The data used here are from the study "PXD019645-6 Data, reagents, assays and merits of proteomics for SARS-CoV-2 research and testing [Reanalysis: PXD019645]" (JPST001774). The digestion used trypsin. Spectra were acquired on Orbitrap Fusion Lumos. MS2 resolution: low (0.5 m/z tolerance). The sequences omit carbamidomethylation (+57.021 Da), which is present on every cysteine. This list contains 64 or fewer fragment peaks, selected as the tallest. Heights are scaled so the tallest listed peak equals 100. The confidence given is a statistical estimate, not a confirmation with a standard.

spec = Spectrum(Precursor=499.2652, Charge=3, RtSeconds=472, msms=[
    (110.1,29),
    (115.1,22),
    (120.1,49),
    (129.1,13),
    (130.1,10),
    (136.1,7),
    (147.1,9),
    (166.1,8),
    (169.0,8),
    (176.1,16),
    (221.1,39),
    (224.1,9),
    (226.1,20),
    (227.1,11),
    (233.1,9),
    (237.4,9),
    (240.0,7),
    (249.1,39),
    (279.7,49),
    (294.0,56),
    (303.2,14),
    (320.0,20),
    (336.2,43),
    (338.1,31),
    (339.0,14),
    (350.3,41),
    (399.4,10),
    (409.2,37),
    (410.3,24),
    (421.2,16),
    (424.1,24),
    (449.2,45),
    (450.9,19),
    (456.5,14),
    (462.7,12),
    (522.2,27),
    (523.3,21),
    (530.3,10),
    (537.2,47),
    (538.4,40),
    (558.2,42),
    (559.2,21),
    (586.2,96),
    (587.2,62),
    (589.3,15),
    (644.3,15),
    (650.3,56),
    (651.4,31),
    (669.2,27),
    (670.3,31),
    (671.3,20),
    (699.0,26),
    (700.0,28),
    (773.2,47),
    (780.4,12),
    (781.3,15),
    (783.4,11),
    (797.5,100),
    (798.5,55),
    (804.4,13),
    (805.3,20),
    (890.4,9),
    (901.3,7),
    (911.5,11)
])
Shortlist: {"(-17.03)-QHAEHIFLSFRK": "secure, 99%"}
Mods: cyclisation to pyroglutamate on the N-terminus | Explained intensity: 44% | Measured neutral mass: 1494.774 Da | Stretches of unproven order: Q1-H2, S9-F10
What each peak is:
mz,ion
797.5,y6
586.2,b5
650.3,y5
294.0,b5^2
798.5,y6 M+1
120.1,immonium F
537.2,y4
449.2,b4
350.3,b6^2
221.1,a2
249.1,b2
651.4,y5 M+1
110.1,immonium H
320.0,b3
303.2,y2
780.4,y6-NH3
399.4,y6^2
147.1,y1